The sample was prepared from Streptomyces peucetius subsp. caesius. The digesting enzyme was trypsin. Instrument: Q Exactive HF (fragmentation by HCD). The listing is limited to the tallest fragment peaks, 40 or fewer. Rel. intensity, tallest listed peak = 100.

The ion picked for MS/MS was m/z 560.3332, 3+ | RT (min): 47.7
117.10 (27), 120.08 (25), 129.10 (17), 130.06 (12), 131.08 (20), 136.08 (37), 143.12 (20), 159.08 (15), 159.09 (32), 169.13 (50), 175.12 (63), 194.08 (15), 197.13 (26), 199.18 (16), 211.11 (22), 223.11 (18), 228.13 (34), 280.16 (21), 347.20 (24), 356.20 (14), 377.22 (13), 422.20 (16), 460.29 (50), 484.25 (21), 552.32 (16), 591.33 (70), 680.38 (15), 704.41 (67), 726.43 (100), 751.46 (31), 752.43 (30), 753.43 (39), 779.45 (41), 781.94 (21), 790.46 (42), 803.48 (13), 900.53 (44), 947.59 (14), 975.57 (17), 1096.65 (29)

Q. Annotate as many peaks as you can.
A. y1 = 175.12, y3 = 347.20, y4 = 460.29, y5 = 591.33, y6 = 704.41, y7 = 803.48, y8 = 900.53, y10 = 1096.65, y13^2 = 726.43, y14^2 = 790.46, b2 = 228.13, b6 = 680.38, b7 = 779.45, b9 = 975.57, y14-NH3^2 = 781.94, b2-NH3 = 211.11, a7 = 751.46, internal PV-CO = 169.13, internal PV = 197.13, internal AQR = 356.20

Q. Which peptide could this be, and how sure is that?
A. VQAQRPVPVLMLTAR (prob. 99%)

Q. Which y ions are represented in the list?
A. y1, y3, y4, y5, y6, y7, y8, y10, y13 and y14.